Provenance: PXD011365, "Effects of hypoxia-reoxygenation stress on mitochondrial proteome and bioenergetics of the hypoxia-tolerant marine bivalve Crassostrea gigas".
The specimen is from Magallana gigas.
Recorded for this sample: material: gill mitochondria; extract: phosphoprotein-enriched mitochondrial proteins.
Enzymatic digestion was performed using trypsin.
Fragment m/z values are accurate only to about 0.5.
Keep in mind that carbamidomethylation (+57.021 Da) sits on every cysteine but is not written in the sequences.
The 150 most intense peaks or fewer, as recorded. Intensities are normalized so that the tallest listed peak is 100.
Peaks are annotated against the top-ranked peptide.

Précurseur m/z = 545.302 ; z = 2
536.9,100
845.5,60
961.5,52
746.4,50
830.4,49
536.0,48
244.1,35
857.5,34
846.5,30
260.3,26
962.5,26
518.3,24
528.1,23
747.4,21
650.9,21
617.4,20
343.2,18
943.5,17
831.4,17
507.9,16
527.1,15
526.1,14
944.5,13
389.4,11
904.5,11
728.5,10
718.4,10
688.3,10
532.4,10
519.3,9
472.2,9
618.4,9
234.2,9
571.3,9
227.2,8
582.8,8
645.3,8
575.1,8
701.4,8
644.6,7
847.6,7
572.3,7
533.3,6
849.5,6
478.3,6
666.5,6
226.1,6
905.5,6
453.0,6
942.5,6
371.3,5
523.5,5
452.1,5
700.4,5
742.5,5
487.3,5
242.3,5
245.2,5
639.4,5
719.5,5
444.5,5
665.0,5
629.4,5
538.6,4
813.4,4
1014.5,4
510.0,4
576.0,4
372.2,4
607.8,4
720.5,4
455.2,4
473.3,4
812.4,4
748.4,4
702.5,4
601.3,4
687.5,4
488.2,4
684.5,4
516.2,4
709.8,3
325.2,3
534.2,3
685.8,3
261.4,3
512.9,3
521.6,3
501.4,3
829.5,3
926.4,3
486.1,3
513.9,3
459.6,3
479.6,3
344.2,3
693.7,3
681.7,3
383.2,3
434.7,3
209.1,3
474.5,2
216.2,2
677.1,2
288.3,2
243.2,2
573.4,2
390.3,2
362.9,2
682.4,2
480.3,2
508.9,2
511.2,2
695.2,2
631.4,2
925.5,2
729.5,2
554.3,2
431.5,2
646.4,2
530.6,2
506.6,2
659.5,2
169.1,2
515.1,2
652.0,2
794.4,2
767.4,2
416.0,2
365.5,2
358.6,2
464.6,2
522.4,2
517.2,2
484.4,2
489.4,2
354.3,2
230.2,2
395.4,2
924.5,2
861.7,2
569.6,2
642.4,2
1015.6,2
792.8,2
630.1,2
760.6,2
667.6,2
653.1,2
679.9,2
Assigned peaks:
y2	260.3
y3	389.4
y4	518.3
y5	617.4
y6	718.4
y7	904.5
y8	961.5
b7	830.4
b8	943.5
y6-H2O	700.4
b2-NH3	169.1
b4-H2O	455.2
b5-H2O	554.3
b7-H2O	812.4
b7-NH3	813.4
b8-H2O	925.5
b8-NH3	926.4
parent-H2O²⁺	536.0
y3 M+1	390.3
y4 M+1	519.3
y5 M+1	618.4
y6 M+1	719.5
b7 M+1	831.4
y7 M+1	905.5
y8 M+1	962.5
Putative peptide: KGWTVEELK (secure)
Modified residues: none
Chemical formula: C50H80N12O15
Backbone bonds with an ion: 8 of 8
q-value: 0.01
Order not fixed by the main ion series: none